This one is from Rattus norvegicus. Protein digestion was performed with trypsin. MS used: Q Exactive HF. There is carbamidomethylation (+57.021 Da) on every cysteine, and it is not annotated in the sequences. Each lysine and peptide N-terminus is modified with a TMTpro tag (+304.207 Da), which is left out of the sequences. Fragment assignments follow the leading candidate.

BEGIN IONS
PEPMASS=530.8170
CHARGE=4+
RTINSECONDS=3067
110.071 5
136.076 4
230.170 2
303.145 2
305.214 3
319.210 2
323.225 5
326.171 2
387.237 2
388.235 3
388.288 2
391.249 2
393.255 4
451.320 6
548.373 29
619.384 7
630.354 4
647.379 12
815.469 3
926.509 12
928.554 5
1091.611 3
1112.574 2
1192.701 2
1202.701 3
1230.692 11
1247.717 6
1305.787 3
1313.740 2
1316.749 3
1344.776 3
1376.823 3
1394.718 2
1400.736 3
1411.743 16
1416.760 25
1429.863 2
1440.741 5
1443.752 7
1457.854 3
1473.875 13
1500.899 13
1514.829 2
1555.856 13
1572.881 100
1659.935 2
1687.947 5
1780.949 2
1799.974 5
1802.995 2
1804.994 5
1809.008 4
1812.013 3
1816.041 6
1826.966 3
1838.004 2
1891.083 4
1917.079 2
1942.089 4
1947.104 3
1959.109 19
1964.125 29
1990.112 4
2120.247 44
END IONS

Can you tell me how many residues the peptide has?
13 residues in total.

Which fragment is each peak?
451.320 y1+ +K
548.373 y2+ +P
1192.701 y7+
1305.787 y8+ +I
1376.823 y9+ +A
1473.875 y10+ +P
1659.935 y12+ +GE
647.379 b3+ +RGE
815.469 b5+ +PA
928.554 b6+ +I
1091.611 b7+ +Y
1247.717 b8+ +R
1344.776 b9+ +P
1457.854 b10+ +L
1572.881 b11+ +D
630.354 b3-NH3+
1230.692 b8-NH3+
1555.856 b11-NH3+
619.384 a3+
1429.863 a10+
2120.247 precursor+
326.171 internal PLD
136.076 immonium Y
305.214 whole tag

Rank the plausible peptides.
RGEPAIYRPLDPK [0.99]

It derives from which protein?
Double-stranded RNA-binding protein Staufen homolog 2 (Stau2, Q68SB1), residues 107 to 119; the same sequence is also encoded elsewhere (other genes: 1).

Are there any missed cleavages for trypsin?
It contains 1, located after R1.

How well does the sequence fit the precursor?
The computed m/z is 530.8173; the error is therefore -0.5 ppm.

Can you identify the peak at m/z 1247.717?
The ion observed at m/z 1247.717 is b8+. It represents the first 8 residues (RGEPAIYR), charge 1+.